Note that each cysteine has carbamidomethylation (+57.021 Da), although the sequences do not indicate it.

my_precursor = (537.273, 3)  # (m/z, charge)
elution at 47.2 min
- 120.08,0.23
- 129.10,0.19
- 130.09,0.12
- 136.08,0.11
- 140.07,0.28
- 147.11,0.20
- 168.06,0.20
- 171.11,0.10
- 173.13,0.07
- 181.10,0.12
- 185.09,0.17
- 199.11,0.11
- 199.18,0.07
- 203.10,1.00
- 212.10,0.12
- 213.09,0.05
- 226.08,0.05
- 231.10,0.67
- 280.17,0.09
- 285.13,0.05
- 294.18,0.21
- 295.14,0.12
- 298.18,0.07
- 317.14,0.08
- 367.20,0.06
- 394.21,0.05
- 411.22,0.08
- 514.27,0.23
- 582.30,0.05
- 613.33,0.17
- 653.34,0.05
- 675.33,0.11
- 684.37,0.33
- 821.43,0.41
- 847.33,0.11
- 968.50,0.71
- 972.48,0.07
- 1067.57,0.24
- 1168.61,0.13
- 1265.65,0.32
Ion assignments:
m/z 203.10: a2+
m/z 968.50: y8+
m/z 231.10: b2+
m/z 821.43: y7+
m/z 684.37: y6+
m/z 1067.57: y9+
m/z 120.08: imm F
m/z 514.27: y4+
m/z 294.18: y2+
m/z 147.11: y1+
m/z 129.10: y1-H2O+
m/z 613.33: y5+
m/z 1168.61: y10+
m/z 130.09: y1-NH3+
m/z 212.10: int(NP)
m/z 181.10: int(PT-H2O)
m/z 136.08: imm Y
m/z 199.11: int(PT)
m/z 171.11: int(AV)
m/z 280.17: int(PTV-H2O)
m/z 411.22: y7++
m/z 317.14: a3+
m/z 298.18: int(PTV)
m/z 653.34: int(PTVFHA)
m/z 285.13: int(FH)
m/z 582.30: int(PTVFH)
m/z 213.09: b2-H2O+
Top hit: TENPTVFHAVGYFK (99%)
Modifications: none
Matched intensity: 78%
Backbone bonds with an ion: 10 of 13
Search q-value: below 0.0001
Protein's organism: Sordaria macrospora
Precursor neutral mass: 1608.797 Da
Specificity: one end was not made by the enzyme
Order taken from the database: T1-E2, N3-P4, G11-Y12

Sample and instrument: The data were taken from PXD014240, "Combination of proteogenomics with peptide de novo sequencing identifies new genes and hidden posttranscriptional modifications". The sample comes from Sordaria macrospora. Recorded for this sample: strain: R19027 (wild type); genotype: wild type; genome: PRJNA391581; material: mycelium; time: 7 days; medium: BMM liquid medium; method: trypsin digestion, pH 8. The proteins had been digested by trypsin.